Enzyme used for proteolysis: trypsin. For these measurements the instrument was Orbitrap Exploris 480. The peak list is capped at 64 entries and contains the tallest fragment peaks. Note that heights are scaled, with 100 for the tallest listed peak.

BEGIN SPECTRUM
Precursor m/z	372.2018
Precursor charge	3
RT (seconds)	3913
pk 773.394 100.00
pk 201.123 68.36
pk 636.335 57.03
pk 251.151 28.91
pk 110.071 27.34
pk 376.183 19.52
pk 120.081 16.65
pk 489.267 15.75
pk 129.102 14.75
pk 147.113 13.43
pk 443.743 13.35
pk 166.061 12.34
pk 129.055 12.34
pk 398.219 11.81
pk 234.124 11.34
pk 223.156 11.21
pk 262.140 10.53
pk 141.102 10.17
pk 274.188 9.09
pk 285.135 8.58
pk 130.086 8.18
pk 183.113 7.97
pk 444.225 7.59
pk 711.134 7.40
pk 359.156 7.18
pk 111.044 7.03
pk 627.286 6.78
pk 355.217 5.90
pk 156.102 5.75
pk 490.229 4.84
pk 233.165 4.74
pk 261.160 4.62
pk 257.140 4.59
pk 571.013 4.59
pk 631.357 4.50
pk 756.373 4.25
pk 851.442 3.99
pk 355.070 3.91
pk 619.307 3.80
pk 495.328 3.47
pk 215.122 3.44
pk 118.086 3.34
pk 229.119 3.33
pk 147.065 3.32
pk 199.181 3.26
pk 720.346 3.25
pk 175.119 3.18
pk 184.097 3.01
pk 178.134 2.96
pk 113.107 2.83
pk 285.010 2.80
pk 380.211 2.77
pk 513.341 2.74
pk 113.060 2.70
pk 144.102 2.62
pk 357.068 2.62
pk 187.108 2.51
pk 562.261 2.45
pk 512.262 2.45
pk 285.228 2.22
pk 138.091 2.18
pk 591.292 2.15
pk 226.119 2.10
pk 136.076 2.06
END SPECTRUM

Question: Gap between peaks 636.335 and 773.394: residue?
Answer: The separation is 137.059, consistent with histidine (H) at residue mass 137.059.

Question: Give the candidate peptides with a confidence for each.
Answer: DLLHFLNDK - 0.99

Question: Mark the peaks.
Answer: 110.071 Imm-H; 120.081 Imm-F; 129.102 y1-18; 130.086 y1-17; 147.113 y1; 201.123 a2; 223.156 internal LH-28; 229.119 b2; 233.165 internal FL-28; 251.151 internal LH; 257.140 internal HF-28; 261.160 internal FL; 262.140 y2; 285.135 internal HF; 359.156 y3-17; 376.183 y3; 398.219 internal LHF; 443.743 y7(2+); 489.267 y4; 490.229 internal FLND; 512.262 internal HFLN; 619.307 y5-17; 636.335 y5; 756.373 y6-17; 773.394 y6

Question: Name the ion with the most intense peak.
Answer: m/z 773.394 = y6; the last 6 residues (HFLNDK), charge 1+.

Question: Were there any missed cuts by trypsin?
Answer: Zero missed sites.

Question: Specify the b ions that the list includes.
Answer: b2.

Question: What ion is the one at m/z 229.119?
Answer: It is b2 at m/z 229.119: the first 2 residues (DL), charge 1+.